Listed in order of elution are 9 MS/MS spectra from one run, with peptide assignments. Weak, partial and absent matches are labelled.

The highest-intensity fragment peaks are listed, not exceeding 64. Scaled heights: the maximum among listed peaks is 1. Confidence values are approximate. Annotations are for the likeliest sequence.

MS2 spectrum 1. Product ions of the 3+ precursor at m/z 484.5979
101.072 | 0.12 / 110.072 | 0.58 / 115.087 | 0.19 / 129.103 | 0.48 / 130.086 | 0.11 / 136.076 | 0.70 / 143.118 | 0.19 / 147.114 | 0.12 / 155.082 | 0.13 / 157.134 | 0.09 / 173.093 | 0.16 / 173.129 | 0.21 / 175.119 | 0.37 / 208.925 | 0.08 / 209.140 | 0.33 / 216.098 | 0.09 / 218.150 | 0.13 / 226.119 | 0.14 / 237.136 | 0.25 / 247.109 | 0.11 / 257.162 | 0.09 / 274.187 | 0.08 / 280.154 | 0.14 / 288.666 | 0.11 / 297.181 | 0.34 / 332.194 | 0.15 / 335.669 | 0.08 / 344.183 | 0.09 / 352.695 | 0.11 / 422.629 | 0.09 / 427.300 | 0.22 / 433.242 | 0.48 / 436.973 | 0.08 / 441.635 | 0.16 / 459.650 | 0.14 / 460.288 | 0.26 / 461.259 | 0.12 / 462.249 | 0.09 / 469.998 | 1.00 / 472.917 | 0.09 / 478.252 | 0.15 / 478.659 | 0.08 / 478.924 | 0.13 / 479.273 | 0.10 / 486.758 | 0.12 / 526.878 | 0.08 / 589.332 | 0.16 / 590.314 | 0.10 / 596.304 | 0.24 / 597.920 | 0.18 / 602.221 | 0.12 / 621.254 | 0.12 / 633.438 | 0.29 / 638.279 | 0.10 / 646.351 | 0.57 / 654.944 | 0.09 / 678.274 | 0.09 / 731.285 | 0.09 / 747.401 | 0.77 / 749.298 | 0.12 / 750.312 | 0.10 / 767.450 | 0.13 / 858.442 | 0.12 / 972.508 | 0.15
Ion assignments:
175.119  y1 +R
274.187  y2 +V
460.288  y4 +SV
589.332  y5 +E
646.351  y6 +G
747.401  y7 +T
972.508  y9 +PQ
486.758  y9²⁺
237.136  b2 +HV
479.273  b4 +KN
288.666  b5²⁺ +P
352.695  b6²⁺ +Q
257.162  y2-NH3
858.442  y8-NH3
461.259  b4-H2O
462.249  b4-NH3
280.154  b5-NH3²⁺
344.183  b6-NH3²⁺
209.140  a2
101.072  imm(Q)
110.072  imm(H)
Proposed peptide: HVKNPQTGESVVR picked at isotope +1 (0.99)

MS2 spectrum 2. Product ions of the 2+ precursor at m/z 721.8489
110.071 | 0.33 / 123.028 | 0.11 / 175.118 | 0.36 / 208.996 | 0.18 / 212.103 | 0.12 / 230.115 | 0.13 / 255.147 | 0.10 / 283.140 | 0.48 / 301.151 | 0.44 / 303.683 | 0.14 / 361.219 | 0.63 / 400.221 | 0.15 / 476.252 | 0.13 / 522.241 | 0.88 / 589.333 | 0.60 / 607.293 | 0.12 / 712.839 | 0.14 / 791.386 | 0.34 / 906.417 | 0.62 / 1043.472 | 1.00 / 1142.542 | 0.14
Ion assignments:
175.118  y1 +R
361.219  y3 +SV
476.252  y4 +N(deam)
589.333  y5 +L
791.386  y7 +SD
906.417  y8 +D
1043.472  y9 +H
522.241  y9²⁺
1142.542  y10 +V
607.293  y11²⁺ +A
230.115  b3 +GAT
301.151  b4 +A
400.221  b5 +V
212.103  b3-H2O
283.140  b4-H2O
712.839  precursor-H2O²⁺
110.071  imm(H)
Proposed peptide: GATAVHDSDLN(deam)SVR (0.99)

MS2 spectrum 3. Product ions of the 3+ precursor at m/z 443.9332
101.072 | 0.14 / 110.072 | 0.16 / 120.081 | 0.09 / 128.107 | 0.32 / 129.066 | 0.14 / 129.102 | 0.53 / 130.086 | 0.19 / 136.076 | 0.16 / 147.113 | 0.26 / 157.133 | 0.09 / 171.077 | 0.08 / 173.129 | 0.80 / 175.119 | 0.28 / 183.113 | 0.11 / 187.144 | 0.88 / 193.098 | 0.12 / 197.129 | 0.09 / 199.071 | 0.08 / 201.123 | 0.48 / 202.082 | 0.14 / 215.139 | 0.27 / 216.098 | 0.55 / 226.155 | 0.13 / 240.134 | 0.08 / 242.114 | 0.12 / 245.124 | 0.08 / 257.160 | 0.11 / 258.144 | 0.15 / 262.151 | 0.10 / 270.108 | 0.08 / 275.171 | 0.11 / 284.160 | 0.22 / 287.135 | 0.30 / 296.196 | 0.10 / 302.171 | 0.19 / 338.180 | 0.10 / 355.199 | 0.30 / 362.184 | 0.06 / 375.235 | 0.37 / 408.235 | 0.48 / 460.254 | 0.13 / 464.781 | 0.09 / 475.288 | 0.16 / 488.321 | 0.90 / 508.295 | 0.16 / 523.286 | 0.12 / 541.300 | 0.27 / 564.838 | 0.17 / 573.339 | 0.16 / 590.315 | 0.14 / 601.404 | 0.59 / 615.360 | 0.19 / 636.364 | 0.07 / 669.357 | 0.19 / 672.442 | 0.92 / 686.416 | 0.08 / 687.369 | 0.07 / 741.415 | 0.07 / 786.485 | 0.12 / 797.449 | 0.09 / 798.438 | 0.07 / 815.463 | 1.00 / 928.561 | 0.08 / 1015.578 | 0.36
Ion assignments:
147.113  y1 +K
275.171  y2 +Q
475.288  y4 +TV
590.315  y5 +D
815.463  y7 +PK
408.235  y7²⁺
464.781  y8²⁺ +L
1015.578  y9 +S
508.295  y9²⁺
564.838  y10²⁺ +I
615.360  y11²⁺ +T
201.123  b2 +VT
129.102  y1-H2O
130.086  y1-NH3
257.160  y2-H2O
258.144  y2-NH3
797.449  y7-H2O
798.438  y7-NH3
183.113  b2-H2O
296.196  b3-H2O
173.129  a2
284.160  int. TIS-H2O
302.171  int. TIS
541.300  int. PKDTV
669.357  int. PKDTVQ
101.072  imm(Q)
Proposed peptide: VTISLPKDTVQK picked at isotope +1 (0.99)

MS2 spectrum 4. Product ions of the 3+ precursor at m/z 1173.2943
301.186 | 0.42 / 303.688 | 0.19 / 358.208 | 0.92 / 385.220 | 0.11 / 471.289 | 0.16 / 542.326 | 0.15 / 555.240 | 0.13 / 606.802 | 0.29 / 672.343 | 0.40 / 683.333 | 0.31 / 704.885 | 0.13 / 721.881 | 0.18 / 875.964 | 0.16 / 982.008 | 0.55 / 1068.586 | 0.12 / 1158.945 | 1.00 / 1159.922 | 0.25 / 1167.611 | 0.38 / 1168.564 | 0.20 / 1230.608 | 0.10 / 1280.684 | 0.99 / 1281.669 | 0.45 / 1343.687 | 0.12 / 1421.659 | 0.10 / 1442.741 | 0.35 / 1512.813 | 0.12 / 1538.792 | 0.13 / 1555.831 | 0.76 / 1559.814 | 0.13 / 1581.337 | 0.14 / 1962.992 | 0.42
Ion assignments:
301.186  y3 +PGK
358.208  y4 +G
471.289  y5 +I
542.326  y6 +A
1068.586  y11
1280.684  y13 +PD
704.885  y14²⁺ +K
875.964  y18²⁺
1962.992  y20 +PD
982.008  y20²⁺
385.220  b3 +RLD
1230.608  b11
1343.687  b12 +I
672.343  b12²⁺
1442.741  b13 +V
721.881  b13²⁺
1555.831  b14 +I
606.802  b11-H2O²⁺
1538.792  b14-NH3
1167.611  precursor-NH3³⁺
555.240  int. PDAAAE
Proposed peptide: RLDQETK(carb)TASGIVIPDAAAEKPDQGEVLAIGPGK (0.25) / (carb)-RLDQETKTASGIVIPDAAAEKPDQGEVLAIGPGK (0.05) / another sequence or form (0.70)
The fragments leave the site open.

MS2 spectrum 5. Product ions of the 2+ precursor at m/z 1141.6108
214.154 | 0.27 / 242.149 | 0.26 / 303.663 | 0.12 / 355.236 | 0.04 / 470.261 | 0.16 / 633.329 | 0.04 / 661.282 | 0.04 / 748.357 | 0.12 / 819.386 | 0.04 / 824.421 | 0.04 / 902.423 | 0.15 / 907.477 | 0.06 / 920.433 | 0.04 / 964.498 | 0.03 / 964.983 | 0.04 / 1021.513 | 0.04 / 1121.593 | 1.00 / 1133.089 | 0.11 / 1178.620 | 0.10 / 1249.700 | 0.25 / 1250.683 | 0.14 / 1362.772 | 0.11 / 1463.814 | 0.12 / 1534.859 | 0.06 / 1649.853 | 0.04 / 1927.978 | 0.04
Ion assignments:
824.421  y8
1121.593  y11 +PSL
1249.700  y12 +K
1362.772  y13 +L
1463.814  y14 +T
1534.859  y15 +A
1649.853  y16 +D
1927.978  y18 +DY
964.498  y18²⁺
242.149  b2 +(cam)-AL
355.236  b3 +I
470.261  b4 +D
633.329  b5 +Y
748.357  b6 +D
819.386  b7 +A
920.433  b8 +T
902.423  b8-H2O
214.154  a2
1133.089  precursor-NH3²⁺
Proposed peptide: (cam)-ALIDYDATLKPSLSSAGFVTR (0.70) / another sequence or form (0.30)

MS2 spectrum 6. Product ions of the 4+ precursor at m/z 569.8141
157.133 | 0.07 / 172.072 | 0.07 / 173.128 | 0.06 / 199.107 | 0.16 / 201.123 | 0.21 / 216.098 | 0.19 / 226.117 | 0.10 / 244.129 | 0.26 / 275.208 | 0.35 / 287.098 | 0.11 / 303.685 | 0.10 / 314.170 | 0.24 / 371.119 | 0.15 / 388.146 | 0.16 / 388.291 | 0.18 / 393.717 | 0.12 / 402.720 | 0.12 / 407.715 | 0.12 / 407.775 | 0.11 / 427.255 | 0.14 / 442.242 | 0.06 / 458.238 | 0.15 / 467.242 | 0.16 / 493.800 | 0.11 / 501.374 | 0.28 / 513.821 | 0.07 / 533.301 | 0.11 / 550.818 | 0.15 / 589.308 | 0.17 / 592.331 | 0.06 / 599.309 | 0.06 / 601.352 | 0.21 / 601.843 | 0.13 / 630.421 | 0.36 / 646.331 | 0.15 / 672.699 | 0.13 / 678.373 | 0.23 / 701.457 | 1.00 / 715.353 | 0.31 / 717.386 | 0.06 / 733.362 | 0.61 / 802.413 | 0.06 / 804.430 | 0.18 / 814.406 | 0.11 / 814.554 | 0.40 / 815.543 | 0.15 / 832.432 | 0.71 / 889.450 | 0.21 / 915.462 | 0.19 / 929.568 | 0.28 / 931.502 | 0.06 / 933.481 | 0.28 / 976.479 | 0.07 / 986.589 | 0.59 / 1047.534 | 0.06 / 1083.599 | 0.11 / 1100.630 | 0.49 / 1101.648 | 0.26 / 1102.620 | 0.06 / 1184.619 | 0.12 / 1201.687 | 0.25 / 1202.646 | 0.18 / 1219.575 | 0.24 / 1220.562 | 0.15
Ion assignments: -
Proposed peptide: no reliable match

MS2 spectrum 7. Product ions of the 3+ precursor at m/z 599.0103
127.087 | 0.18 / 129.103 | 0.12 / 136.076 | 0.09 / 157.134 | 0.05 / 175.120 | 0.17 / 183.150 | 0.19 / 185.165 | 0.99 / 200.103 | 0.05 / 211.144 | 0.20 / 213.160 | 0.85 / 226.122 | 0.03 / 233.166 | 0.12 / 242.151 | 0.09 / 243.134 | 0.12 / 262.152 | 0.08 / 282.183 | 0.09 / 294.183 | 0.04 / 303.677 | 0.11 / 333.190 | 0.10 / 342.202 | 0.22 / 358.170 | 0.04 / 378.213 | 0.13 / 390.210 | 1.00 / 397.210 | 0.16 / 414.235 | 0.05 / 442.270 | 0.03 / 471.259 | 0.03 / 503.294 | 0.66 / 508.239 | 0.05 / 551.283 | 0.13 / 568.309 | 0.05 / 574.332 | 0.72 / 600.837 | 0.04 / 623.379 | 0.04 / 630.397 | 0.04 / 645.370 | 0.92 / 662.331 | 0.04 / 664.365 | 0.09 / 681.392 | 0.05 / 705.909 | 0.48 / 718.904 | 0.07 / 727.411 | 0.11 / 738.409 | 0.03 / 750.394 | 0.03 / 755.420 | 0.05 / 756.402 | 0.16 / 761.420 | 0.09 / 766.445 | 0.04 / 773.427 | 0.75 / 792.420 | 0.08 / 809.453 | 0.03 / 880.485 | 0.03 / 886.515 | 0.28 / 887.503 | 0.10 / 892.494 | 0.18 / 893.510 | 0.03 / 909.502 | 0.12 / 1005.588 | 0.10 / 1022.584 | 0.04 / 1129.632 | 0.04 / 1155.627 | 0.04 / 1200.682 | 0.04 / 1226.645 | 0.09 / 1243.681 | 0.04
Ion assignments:
175.120  y1 +R
262.152  y2 +S
333.190  y3 +A
390.210  y4 +G
503.294  y5 +L
574.332  y6 +A
645.370  y7 +A
773.427  y8 +Q
886.515  y9 +L
1243.681  y12 +ADK(carb)
727.411  y14²⁺ +PL
213.160  b2 +VL
342.202  b3 +E
623.379  b6 +PLA
738.409  b7 +D
909.502  b8 +K(carb)
1022.584  b9 +L
755.420  y8-H2O
756.402  y8-NH3
378.213  y8-H2O²⁺
1155.627  y11-NH3
1226.645  y12-NH3
718.904  y14-NH3²⁺
185.165  a2
183.150  int. PL-CO
200.103  int. QA
211.144  int. PL
242.151  int. LQ
243.134  int. LE
282.183  int. PLA
358.170  int. ADK(carb)
397.210  int. PLAD
471.259  int. LADK(carb)
568.309  int. PLADK(carb)
681.392  int. PLADK(carb)L
Proposed peptide: VLEPLADK(carb)LQAALGASR (0.90)

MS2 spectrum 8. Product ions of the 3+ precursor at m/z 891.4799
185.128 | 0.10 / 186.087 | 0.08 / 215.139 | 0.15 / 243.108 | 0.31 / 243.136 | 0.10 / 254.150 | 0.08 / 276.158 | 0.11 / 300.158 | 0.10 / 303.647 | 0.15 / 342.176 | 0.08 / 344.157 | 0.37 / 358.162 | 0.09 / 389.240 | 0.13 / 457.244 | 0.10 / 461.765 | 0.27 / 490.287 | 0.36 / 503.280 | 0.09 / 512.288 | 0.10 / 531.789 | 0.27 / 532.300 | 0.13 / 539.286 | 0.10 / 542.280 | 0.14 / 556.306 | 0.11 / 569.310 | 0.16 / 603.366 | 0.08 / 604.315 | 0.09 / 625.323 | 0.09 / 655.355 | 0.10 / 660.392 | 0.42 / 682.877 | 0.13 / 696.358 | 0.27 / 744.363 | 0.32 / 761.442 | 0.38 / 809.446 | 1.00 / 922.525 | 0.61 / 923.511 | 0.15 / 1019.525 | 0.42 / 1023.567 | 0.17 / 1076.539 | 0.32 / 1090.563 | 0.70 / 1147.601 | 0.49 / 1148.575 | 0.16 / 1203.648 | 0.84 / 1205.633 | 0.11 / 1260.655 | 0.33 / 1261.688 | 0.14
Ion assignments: -
Proposed peptide: unknown

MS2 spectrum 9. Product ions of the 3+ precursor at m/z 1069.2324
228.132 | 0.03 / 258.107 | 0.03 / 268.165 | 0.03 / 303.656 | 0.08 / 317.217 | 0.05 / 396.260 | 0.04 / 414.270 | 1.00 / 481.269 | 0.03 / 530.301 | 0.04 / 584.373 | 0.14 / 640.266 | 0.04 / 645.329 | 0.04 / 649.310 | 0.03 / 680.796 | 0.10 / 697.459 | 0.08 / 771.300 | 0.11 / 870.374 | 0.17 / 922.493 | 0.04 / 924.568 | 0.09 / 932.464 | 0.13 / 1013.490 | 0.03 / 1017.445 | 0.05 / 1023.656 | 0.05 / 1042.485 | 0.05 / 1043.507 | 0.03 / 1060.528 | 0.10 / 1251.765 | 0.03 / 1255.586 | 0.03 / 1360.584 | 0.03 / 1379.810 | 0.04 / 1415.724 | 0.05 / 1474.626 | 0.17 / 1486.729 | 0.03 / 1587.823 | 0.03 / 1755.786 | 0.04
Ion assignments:
317.217  y3 +LGK
414.270  y4 +P
584.373  y6 +GI
697.459  y7 +L
1023.656  y10 +VNI
1251.765  y12 +EV
1379.810  y13 +Q
640.266  b6
771.300  b7 +M
870.374  b8 +V
1017.445  b9 +F
1360.584  b13
680.796  b13²⁺
1474.626  b14 +N
1755.786  b17 +PAL
1042.485  b20²⁺ +AQE
396.260  y4-H2O
228.132  int. NI
258.107  int. QE
268.165  int. GIP
Proposed peptide: (carb)-SSHDGLMVFTGNANPALAQEVVNILGIPLGK (0.70) / another sequence or form (0.30)

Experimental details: Organism: Burkholderia sp. H5.7(2011). Sample conditions: strain: SRS-46; genome: SAMN08567954; material: cells; treatment: untreated (no uranium); dose: 0 µM uranium; time: 1 day; medium: 4 M medium with 0.04% yeast extract. Cleavage enzyme: trypsin. These spectra were measured on Q Exactive.